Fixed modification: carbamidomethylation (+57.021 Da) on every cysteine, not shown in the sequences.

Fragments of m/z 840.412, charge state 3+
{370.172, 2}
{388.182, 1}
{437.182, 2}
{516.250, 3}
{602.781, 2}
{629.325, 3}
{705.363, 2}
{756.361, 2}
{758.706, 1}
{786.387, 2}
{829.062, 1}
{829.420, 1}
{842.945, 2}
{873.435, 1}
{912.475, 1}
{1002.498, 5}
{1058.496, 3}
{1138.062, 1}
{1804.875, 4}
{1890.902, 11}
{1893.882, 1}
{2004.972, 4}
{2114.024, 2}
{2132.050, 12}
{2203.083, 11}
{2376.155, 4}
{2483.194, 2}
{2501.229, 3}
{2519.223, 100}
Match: GSTAAQLSK(hib)TFHFDSVEDIHSR (tentative, 40%)
Assignments:
{370.172, 2} <b5-H2O>
{388.182, 1} <b5>
{437.182, 2} <unknown>
{516.250, 3} <b6>
{602.781, 2} <y10++>
{629.325, 3} <b7>
{705.363, 2} <unknown>
{756.361, 2} <y6>
{758.706, 1} <unknown>
{786.387, 2} <unknown>
{829.062, 1} <unknown>
{829.420, 1} <unknown>
{842.945, 2} <unknown>
{873.435, 1} <b16-H2O++>
{912.475, 1} <b9-H2O>
{1002.498, 5} <y16++>
{1058.496, 3} <unknown>
{1138.062, 1} <unknown>
{1804.875, 4} <unknown>
{1890.902, 11} <y15>
{1893.882, 1} <unknown>
{2004.972, 4} <unknown>
{2114.024, 2} <y17-H2O>
{2132.050, 12} <y17>
{2203.083, 11} <y18>
{2376.155, 4} <unknown>
{2483.194, 2} <unknown>
{2501.229, 3} <unknown>
{2519.223, 100} <precursor>

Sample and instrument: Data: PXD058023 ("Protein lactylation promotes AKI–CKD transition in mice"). The biological source of the sample is Mus musculus. Experimental condition: material: kidney. Digestion enzyme: trypsin. Acquisition was done on timsTOF Pro. Processing: isotope clusters collapsed and converted to charge 1; other peaks left as measured.